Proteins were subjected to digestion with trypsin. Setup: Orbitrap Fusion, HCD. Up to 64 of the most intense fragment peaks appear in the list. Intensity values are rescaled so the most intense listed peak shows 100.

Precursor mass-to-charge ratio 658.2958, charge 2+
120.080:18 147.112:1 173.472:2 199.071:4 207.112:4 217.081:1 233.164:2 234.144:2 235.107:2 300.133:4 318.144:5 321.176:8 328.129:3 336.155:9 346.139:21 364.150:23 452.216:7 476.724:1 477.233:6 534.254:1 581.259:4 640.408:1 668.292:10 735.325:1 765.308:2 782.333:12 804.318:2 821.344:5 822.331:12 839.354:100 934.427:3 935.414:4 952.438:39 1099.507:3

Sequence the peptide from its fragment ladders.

The precursor has m/z 658.2958 and charge 2+, which gives a neutral mass of 1314.577 Da.

Start at 19.018 (water plus a proton) and follow the y series from the C-terminus:
y1 147.112: +128.094 = K
y2 234.144: +87.032 = S
y3 321.176: +87.032 = S
y4 452.216: +131.040 = M
y5 581.259: +129.043 = E
y6 668.292: +87.033 = S
y7 782.333: +114.041 = N
y8 839.354: +57.021 = G
y9 952.438: +113.084 = L/I
y10 1099.507: +147.069 = F
The whole peptide (MH+) lies 216.08 above the last y ion, matching possibly D + T, or E + S

b series (read from the N-terminus; start 1.007, a proton):
b2 217.081: +216.074 = possibly D + T, or E + S
b3 364.150: +147.069 = F
b4 477.233: +113.083 = L/I
b5 534.254: +57.021 = G
b7 735.325: +201.071 = possibly N + S

Partial sequence: [gap 216.074]FLGNSEMSSK. Each L may be isoleucine.

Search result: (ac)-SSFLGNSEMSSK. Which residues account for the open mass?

216.074: (ac)-SS, 216.075 by calculation
Total: 1314.576 Da calculated, 1314.577 Da from the precursor.

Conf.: very strong, 99%
Peak annotations: {"y1": 147.112, "y2": 234.144, "y3": 321.176, "y4": 452.216, "y5": 581.259, "y6": 668.292, "y7": 782.333, "y8": 839.354, "y9": 952.438, "y9^2+": 476.724, "y10": 1099.507, "b2": 217.081, "b3": 364.150, "b4": 477.233, "b5": 534.254, "b7": 735.325, "y7-17": 765.308, "y8-18": 821.344, "y8-17": 822.331, "y9-18": 934.427, "y9-17": 935.414, "b2-18": 199.071, "b3-18": 346.139, "a3": 336.155, "int SF-28": 207.112, "int SF": 235.107, "imm. F": 120.080}